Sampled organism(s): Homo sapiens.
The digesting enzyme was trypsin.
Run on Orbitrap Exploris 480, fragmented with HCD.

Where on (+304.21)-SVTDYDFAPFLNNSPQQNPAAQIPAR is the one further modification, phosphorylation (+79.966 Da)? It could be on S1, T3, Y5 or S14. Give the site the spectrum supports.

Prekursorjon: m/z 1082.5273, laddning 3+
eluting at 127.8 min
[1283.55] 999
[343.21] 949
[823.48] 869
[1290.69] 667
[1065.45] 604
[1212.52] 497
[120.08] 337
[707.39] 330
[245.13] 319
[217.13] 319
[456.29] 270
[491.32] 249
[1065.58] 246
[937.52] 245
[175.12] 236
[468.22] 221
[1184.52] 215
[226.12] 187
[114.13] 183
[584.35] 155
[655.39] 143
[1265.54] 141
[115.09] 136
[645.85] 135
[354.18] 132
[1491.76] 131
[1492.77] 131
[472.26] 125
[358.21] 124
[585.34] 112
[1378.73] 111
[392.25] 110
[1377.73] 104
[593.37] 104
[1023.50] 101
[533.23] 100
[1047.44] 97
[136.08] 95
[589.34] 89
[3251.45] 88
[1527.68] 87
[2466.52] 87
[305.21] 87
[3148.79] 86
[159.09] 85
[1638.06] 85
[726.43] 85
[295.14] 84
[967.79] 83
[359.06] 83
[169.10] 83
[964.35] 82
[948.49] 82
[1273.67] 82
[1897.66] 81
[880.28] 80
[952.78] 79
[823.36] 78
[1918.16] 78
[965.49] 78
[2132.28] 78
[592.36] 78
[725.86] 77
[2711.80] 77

The residue carrying it is Y5: (+304.21)-SVTDY(+79.97)DFAPFLNNSPQQNPAAQIPAR. The ions b3 at 592.36 and b4 at 707.39 fit Y5 and not T3. Placement on Y5 fits b1 at 392.25, b2 at 491.32 and b4 at 707.39; placement on S1 does not. Y5 fits b6 at 1065.45, b7 at 1212.52 and b8 at 1283.55; the alternative, S14, fails to.

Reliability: 99%
Peak assignments:
m/z 1283.55: b8
m/z 343.21: y3
m/z 823.48: y8
m/z 1290.69: y12
m/z 1065.45: b6
m/z 1212.52: b7
m/z 120.08: imm. F
m/z 707.39: b4
m/z 245.13: PF internal
m/z 217.13: PF-CO internal
m/z 456.29: y4
m/z 491.32: b2
m/z 1065.58: y10
m/z 937.52: y9
m/z 175.12: y1
m/z 468.22: PQQN internal
m/z 1184.52: a7
m/z 226.12: PQ internal
m/z 584.35: y5
m/z 655.39: y6
m/z 1265.54: b8-H2O
m/z 645.85: y12(2+)
m/z 354.18: PQQ internal
m/z 1491.76: y14
m/z 1492.77: y14 iso1
m/z 472.26: PFLN internal
m/z 358.21: PFL internal
m/z 1378.73: y13 iso1
m/z 392.25: b1
m/z 1377.73: y13
m/z 1047.44: b6-H2O
m/z 136.08: imm. Y
m/z 1527.68: b10
m/z 305.21: tag ion
m/z 726.43: y7
m/z 359.06: DY(+79.97) internal
m/z 169.10: AP internal
m/z 1273.67: y12-NH3
m/z 592.36: b3